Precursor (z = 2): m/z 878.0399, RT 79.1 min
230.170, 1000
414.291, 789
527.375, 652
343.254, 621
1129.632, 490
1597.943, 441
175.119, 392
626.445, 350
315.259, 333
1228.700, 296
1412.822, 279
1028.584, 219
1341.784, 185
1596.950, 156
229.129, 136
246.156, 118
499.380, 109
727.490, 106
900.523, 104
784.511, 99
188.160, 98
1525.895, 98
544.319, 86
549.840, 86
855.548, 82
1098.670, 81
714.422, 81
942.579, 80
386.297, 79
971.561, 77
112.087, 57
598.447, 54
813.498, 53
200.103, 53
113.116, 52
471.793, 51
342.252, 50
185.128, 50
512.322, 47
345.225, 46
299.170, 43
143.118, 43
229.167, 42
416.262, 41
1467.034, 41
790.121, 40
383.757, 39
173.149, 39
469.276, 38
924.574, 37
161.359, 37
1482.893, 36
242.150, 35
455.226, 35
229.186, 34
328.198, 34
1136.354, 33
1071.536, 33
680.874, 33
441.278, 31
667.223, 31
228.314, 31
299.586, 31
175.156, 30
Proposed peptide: (+229.16)-LALVTGASVGIGAAVAR
Certainty: 99%
PTMs: a TMT 6/10/11-plex tag on the N-terminus
Elemental formula: C75[13C]4H140N21[15N]O22
Mass error: +2.0 ppm
Bond coverage: 15 of 16
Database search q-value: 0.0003
From protein: Dehydrogenase/reductase SDR family member 11 (DHRS11, A0A2Z6DUF7)
Residues whose order the peaks leave open: G12-A13
Annotation: 112.087 (immonium R-NH3), 175.119 (y1), 185.128 (internal AL), 200.103 (internal GAA), 229.129 (y2-NH3), 230.170 (tag ion), 242.150 (internal IGA), 246.156 (y2), 299.170 (internal GIGA), 315.259 (a1), 328.198 (y3-NH3), 343.254 (b1), 345.225 (y3), 386.297 (a2), 414.291 (b2), 416.262 (y4), 499.380 (a3), 527.375 (b3), 544.319 (y6), 598.447 (a4), 626.445 (b4), 714.422 (y8), 727.490 (b5), 784.511 (b6), 813.498 (y9), 855.548 (b7), 900.523 (y10), 924.574 (b8-H2O), 942.579 (b8), 971.561 (y11), 1028.584 (y12), 1098.670 (b10), 1129.632 (y13), 1228.700 (y14), 1341.784 (y15), 1412.822 (y16)

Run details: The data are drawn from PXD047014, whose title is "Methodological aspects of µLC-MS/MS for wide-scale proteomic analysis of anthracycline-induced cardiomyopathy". The sample is from Oryctolagus cuniculus. The peptides result from digestion with trypsin. The peptide ions were fragmented by HCD; the mass spectrometer was Q Exactive.